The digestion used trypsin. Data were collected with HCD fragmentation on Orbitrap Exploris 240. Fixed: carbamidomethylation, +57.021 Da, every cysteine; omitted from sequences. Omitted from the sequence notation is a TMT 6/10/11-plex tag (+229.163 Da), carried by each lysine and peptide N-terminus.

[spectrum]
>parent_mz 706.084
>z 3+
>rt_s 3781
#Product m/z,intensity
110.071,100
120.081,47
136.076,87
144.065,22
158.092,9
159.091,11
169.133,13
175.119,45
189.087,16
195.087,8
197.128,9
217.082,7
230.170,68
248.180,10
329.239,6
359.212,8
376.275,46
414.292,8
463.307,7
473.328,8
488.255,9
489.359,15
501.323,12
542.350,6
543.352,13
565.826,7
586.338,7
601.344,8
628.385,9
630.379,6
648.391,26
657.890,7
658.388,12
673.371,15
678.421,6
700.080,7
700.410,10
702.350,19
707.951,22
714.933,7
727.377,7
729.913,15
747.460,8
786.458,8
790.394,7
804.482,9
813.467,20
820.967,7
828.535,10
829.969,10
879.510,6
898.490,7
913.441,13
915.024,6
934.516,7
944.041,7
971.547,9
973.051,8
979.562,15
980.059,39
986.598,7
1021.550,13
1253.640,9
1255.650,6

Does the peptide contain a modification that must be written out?
No, none.

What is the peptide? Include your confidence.
EEVDKAASGLLSIGLR - 0.99

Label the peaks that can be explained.
- 175.119: y(1)
- 828.535: y(8)
- 986.598: y(10)
- 707.951: y(12)++
- 359.212: b(1)
- 488.255: b(2)
- 702.350: b(4)
- 565.826: b(6)++
- 601.344: b(7)++
- 673.371: b(9)++
- 729.913: b(10)++
- 786.458: b(11)++
- 829.969: b(12)++
- 915.024: b(14)++
- 158.092: y(1)-NH3
- 820.967: b(12)-H2O++
- 700.080: precursor-H2O+++
- 700.410: precursor-NH3+++
- 230.170: cleaved tag

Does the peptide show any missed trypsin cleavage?
Number missed: 1, directly after K5.